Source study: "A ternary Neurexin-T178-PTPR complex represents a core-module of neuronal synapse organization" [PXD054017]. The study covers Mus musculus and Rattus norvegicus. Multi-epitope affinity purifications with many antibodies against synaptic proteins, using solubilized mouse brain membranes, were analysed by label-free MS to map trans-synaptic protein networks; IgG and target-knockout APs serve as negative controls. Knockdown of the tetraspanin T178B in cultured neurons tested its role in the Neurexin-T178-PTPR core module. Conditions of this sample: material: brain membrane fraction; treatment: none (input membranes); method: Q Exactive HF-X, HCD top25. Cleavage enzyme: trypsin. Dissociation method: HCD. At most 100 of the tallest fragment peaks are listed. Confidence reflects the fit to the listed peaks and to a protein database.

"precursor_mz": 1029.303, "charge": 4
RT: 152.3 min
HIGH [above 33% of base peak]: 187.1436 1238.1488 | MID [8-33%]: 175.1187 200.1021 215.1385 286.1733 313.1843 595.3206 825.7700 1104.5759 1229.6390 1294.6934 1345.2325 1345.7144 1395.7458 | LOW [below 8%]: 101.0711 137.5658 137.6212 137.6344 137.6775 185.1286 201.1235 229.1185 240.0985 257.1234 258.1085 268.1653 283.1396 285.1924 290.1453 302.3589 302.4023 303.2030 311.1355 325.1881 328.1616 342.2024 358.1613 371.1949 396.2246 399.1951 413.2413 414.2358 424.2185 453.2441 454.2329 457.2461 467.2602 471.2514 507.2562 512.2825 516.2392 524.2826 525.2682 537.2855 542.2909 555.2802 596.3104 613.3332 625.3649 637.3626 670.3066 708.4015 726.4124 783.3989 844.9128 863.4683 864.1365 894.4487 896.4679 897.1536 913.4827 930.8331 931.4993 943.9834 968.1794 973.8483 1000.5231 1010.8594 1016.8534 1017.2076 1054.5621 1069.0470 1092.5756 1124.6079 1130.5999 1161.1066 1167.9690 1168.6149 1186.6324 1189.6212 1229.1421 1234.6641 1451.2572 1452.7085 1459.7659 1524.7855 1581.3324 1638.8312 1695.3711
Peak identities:
y1 +R: 175.1187
y2 +D: 290.1453
y4 +PE: 516.2392
y7 +QIR: 913.4827
y7^2: 457.2461
y14^2: 844.9128
y15^2 +V: 894.4487
y16^2 +V: 943.9834
y17^2 +L: 1000.5231
y18^2 +H: 1069.0470
y19^2 +A: 1104.5759
y20^2 +I: 1161.1066
y21^2 +G: 1189.6212
y22^2 +P: 1238.1488
y22^3: 825.7700
y23^2 +L: 1294.6934
y23^3: 863.4683
y24^2 +T: 1345.2325
y24^3: 897.1536
y25^2 +T: 1395.7458
y25^3: 930.8331
y26^2 +Q: 1459.7659
y29^3 +DLE: 1092.5756
y31^3 +LL: 1167.9690
b2 +TI: 215.1385
b3 +A: 286.1733
b4 +Q: 414.2358
b5 +G: 471.2514
b6 +A: 542.2909
b7 +A: 613.3332
b8 +L: 726.4124
y5-NH3^2: 328.1616
y7-NH3: 896.4679
y22-H2O^2: 1229.1421
y22-NH3^2: 1229.6390
y26-NH3^2: 1451.2572
b3-H2O: 268.1653
b4-H2O: 396.2246
b5-H2O: 453.2441
b5-NH3: 454.2329
b6-H2O: 524.2826
b6-NH3: 525.2682
b7-H2O: 595.3206
b7-NH3: 596.3104
b8-H2O: 708.4015
a2: 187.1436
int. IA: 185.1286
int. AQ: 200.1021
int. LD-CO: 201.1235
int. LD: 229.1185
int. EQ-H2O: 240.0985
int. AQG: 257.1234
int. EQ: 258.1085
int. IAQ: 313.1843
int. LLD: 342.2024
int. DLE: 358.1613
int. LEQ: 371.1949
int. ALLD: 413.2413
Q immonium: 101.0711
y24^2 M+1: 1345.7144
Best candidate: TIAQGAALLDLEQTTLPGIAHLVVETMIVSDQIRPEDR
Probability correct: 0.99
Theoretical neutral mass: 4113.1780 Da
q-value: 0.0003